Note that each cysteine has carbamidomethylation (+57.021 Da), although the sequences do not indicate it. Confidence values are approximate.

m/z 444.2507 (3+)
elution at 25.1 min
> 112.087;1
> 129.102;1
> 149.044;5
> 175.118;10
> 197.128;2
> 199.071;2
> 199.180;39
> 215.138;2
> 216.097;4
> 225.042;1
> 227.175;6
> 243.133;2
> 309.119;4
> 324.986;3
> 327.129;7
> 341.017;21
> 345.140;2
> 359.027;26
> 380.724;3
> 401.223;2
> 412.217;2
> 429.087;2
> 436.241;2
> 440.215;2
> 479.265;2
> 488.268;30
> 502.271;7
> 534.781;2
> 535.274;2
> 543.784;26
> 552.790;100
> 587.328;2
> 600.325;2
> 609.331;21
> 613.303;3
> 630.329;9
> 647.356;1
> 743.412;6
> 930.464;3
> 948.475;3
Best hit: LLESQLQSQ[Deamidated]KR
Assignment confidence: strong, 85%
Competing matches: nothing close
Molecular formula: C56H99N17O20; Protein match: Unconventional myosin-Va (MYO5A, Q9Y4I1); Protein positions: 1348-1358; Organism: Homo sapiens
Peak labels: 112.087 -> imm R-NH3; 175.118 -> y1; 199.180 -> a2; 216.097 -> int. SQ; 227.175 -> b2; 345.140 -> int. ESQ; 380.724 -> y6(2+); 436.241 -> y7-NH3(2+); 479.265 -> y8-H2O(2+); 488.268 -> y8(2+); 502.271 -> y4-NH3; 543.784 -> y9-H2O(2+); 552.790 -> y9(2+); 600.325 -> y10-H2O(2+); 609.331 -> y10(2+); 630.329 -> y5-NH3; 647.356 -> y5; 743.412 -> y6-NH3

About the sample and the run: Species: Homo sapiens. Digestion of the proteins employed trypsin. Precursor fragmentation: HCD.